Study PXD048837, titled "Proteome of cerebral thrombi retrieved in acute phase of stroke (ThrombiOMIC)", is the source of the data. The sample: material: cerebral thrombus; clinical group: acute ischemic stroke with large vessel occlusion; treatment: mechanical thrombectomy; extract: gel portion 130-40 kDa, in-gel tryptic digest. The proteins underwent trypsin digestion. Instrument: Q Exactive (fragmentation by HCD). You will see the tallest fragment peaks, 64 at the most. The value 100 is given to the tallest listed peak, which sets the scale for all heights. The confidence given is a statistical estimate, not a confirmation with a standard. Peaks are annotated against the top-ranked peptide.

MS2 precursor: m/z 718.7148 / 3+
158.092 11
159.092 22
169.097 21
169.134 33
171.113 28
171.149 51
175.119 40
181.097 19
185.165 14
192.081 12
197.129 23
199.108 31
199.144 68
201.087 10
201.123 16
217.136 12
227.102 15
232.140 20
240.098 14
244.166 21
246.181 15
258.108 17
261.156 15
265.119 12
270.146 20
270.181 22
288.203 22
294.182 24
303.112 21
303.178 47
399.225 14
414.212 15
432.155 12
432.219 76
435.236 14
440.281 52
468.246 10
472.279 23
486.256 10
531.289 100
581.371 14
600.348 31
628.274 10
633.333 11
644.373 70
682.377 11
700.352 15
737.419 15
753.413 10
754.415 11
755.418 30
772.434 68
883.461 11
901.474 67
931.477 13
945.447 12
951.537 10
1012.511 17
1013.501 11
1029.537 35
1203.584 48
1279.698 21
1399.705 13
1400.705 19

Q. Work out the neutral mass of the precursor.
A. Applying (m/z − 1.00728) × 3 yields 2153.123 Da.

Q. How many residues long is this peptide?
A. Residues: 20.

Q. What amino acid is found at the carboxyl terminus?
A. Arginine (R)

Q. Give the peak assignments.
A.
175.12,y1
232.14,y2
303.18,y3
432.22,y4
531.29,y5
644.37,y6
772.43,y7
901.47,y8
1029.54,y9
1203.58,y10
1399.71,y12
700.35,y12++
199.14,b2
270.18,b3
581.37,b6
755.42,b8
951.54,b10
158.09,y1-NH3
414.21,y4-H2O
754.42,y7-H2O
883.46,y8-H2O
1012.51,y9-NH3
737.42,b8-H2O
171.15,a2
169.10,int AP
169.13,int PV-CO
171.11,int VA
181.10,int PT-H2O
197.13,int PV
199.11,int PT
201.09,int EA
201.12,int IS
240.10,int QE-H2O
258.11,int QE
270.15,int APT
303.11,int C[+71.0371]Q
399.23,int PTIS
432.16,int C[+71.0371]QE
486.26,int PTISS
628.27,int PVC[+71.0371]QE
1400.71,y12 iso1

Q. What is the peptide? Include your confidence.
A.
1. VVAPTISSPVC[+71.0371]QEQLVEAGR, high